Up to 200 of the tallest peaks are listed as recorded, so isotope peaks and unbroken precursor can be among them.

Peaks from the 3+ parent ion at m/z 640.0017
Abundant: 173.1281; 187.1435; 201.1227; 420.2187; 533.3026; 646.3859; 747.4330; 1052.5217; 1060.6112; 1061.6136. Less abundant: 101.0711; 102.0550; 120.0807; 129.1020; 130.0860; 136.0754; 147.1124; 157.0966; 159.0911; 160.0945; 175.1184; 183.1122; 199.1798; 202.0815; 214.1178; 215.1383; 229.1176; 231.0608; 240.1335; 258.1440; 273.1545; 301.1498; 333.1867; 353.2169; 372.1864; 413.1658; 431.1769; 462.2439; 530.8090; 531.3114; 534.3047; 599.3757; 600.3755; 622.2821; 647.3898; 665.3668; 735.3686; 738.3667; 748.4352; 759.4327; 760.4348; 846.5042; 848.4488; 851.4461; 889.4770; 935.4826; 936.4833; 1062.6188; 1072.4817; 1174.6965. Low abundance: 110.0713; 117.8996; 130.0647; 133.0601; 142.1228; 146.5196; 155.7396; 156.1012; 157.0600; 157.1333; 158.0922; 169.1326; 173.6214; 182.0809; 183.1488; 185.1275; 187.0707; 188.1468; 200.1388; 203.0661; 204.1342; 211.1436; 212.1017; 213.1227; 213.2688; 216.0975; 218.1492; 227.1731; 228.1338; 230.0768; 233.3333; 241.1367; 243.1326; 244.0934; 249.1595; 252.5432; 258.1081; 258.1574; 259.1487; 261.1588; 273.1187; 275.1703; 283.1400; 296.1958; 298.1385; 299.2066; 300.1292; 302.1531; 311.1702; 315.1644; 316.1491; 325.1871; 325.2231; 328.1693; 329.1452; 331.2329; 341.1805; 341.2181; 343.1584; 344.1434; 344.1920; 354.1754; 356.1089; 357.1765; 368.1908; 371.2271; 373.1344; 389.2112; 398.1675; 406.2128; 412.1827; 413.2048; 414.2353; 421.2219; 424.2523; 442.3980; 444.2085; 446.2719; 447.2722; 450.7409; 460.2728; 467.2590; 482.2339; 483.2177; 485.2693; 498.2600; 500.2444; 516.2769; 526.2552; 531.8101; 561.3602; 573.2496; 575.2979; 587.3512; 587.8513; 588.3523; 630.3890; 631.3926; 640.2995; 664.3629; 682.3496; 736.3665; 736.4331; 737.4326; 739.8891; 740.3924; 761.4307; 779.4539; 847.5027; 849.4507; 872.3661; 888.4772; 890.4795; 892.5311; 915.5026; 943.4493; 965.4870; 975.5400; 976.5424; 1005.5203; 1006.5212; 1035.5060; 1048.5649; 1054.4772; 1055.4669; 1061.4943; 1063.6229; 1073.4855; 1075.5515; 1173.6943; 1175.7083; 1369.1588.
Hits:
1. SINGQSLDQEVTLLSGTR, 0.99
Elemental formula: C79H136N24O31
Error: +1.5 ppm
Bonds covered: 12 of 17
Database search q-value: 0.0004
Order taken from the database: S1-I2, S6-Q9, G16-T17
Explained peaks: Imm-Q at 101.07; Imm-E at 102.06; y1-NH3 at 158.09; a2 at 173.13; y1 at 175.12; b2-H2O at 183.11; b2 at 201.12; internal LSG-H2O at 240.13; internal LSG-H2O iso1 at 241.14; internal LSG at 258.14; y2-H2O at 258.16; internal LSG iso1 at 259.15; internal GQS at 273.12; b3-NH3 at 298.14; internal NGQ at 300.13; b3 at 315.16; y3 at 333.19; a4 at 344.19; b4-H2O at 354.18; internal LDQ at 357.18; internal LLSG at 371.23; b4 at 372.19; internal DQE at 373.13; y4 at 420.22; y4 iso1 at 421.22; internal QSLD at 444.21; b5-H2O at 482.23; b5-NH3 at 483.22; b5 at 500.24; y5-NH3 at 516.28; y5 at 533.30; y5 iso1 at 534.30; y6 at 646.39; y6 iso1 at 647.39; b7-H2O at 682.35; y7 at 747.43; y7 iso1 at 748.44; y8 at 846.50; y8 iso1 at 847.50; b9 at 943.45; y9 at 975.54; y9 iso1 at 976.54; b10-H2O at 1054.48; b10-NH3 at 1055.47; b10 at 1072.48; b10 iso1 at 1073.49
Another precursor seems to contribute: DISNLYDEIAK (2+), giving y1 at 147.11; y2 at 218.15; b2 at 229.12; b3 at 316.15; y3 at 331.23; y4 at 460.27; y5 at 575.30; y6 at 738.37; y7 at 851.45; y8 at 965.49; y9 at 1052.52

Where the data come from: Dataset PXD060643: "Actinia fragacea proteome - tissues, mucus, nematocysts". The biological material was derived from Actinia fragacea. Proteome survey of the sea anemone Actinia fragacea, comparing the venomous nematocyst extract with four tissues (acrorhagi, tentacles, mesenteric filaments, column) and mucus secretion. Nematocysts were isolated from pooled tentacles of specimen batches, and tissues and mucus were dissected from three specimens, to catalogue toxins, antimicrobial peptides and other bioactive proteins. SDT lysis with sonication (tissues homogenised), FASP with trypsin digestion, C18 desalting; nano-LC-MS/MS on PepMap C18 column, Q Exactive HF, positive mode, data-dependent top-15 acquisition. Conditions of this sample: material: nematocysts; extract: SDT buffer protein extract, trypsin digest. Proteins were subjected to digestion with trypsin. Note that the instrument was Q Exactive HF.